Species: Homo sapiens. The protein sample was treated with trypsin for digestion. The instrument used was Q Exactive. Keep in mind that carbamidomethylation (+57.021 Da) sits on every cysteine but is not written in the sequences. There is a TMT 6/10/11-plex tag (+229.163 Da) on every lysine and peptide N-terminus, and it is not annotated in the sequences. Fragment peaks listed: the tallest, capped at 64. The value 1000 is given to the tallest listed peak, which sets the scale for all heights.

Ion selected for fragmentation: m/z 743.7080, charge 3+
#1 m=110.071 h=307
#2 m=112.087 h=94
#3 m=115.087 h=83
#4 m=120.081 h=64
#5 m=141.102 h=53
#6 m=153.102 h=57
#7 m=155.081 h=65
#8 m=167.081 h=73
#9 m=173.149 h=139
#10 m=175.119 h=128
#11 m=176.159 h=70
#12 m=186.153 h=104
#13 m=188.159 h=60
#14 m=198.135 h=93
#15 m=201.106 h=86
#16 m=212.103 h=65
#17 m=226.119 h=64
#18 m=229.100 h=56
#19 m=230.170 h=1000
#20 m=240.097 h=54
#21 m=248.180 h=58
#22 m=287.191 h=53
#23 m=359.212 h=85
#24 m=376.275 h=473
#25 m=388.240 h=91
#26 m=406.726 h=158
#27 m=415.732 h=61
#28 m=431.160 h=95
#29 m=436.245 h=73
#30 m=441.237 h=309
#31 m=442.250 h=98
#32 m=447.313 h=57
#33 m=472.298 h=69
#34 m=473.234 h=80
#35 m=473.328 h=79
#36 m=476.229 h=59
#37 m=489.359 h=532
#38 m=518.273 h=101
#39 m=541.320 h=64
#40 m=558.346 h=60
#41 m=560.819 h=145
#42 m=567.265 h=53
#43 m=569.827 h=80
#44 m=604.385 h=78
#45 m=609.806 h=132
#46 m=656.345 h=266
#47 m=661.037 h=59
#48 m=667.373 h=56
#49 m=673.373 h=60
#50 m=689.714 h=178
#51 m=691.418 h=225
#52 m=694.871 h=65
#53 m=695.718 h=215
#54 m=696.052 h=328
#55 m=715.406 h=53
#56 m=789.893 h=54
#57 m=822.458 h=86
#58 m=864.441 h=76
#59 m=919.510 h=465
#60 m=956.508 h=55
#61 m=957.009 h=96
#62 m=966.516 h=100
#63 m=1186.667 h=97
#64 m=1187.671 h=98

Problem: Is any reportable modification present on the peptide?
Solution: Yes, the peptide bears oxidation on M1 and phosphorylation on S6.

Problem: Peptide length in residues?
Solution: It contains 15 residues.

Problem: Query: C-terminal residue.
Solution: K (lysine).

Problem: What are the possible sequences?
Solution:
* M[Oxidation]EVDRS[Phospho]PGLPMSDLK (confidence 0.99)

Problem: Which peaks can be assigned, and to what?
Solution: 112.087 immonium R-NH3, 230.170 cleaved tag, 376.275 y1, 431.160 internal-PMSD, 442.250 b2-CH4SO, 473.234 b6-H3PO4++, 489.359 y2, 541.320 b3-CH4SO, 604.385 y3, 656.345 b4-CH4SO, 691.418 y4, 822.458 y5, 919.510 y6, 1186.667 y9, 1187.671 y9 iso1

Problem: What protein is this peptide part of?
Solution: Myosin phosphatase Rho-interacting protein (MPRIP, Q6WCQ1), residues 614 to 628.